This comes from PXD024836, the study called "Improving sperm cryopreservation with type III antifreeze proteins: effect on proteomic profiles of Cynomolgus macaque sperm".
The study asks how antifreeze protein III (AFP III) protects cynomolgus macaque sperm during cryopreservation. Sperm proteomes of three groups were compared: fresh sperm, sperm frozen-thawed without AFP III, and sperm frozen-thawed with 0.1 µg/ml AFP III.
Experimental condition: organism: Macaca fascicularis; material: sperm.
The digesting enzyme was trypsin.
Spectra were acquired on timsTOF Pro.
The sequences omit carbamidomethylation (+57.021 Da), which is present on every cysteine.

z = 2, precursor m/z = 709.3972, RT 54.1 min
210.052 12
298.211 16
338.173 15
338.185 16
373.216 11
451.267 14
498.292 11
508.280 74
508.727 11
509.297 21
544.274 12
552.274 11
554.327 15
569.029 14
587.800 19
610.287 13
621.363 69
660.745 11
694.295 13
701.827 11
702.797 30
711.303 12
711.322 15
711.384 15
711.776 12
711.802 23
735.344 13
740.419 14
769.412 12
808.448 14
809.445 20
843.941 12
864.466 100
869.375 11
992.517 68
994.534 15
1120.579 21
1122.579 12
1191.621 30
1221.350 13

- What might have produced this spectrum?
  ILAQQGWLGLYR, 0.99

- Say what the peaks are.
  - 298.211: b3
- 338.185: y2
- 451.267: y3
- 508.280: y4
- 552.274: y9-NH3++
- 554.327: b5
- 587.800: y10-NH3++
- 621.363: y5
- 864.466: y7
- 992.517: y8
- 1120.579: y9
- 1191.621: y10

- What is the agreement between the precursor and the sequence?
  The calculated m/z comes out at 709.4012, for an error of -5.6 ppm.

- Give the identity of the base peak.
  The m/z 864.466 peak is y7, meaning the last 7 residues (GWLGLYR), charge 1+.

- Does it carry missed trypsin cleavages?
  Missed cleavages: none.

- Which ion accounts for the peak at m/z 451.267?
  Ion: y3. m/z: 451.267. Corresponds to the last 3 residues (LYR), charge 1+.